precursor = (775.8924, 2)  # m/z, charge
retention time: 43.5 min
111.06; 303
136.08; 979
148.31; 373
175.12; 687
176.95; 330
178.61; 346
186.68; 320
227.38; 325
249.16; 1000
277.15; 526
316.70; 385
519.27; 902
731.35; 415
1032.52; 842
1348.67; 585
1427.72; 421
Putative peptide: YIASTQRPDGTWR
Probability: 90%
Modifications: none
Monoisotopic mass: 1549.7637 Da
Error: +4.2 ppm
Bond coverage: 4 of 12
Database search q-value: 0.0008
Protein: Partner of Y14 and mago (PYM1, Q9BRP8)
Residues: 15-27
Protein's organism: Homo sapiens
Stretches of unproven order: Y1-I2, A3-R7, P8-D9, G10-W12
Matched peaks: [(175.12, "y1"), (519.27, "y4"), (731.35, "y6"), (277.15, "b2"), (1032.52, "b9"), (249.16, "a2"), (136.08, "imm(Y)")]

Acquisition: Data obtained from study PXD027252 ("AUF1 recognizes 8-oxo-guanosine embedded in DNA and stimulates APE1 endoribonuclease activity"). Species sampled: Homo sapiens. Sample details: treatment: bait: dsDNA with 8-oxo-riboG. Protein cleavage by trypsin. Instrument = Q Exactive; fragmentation = HCD.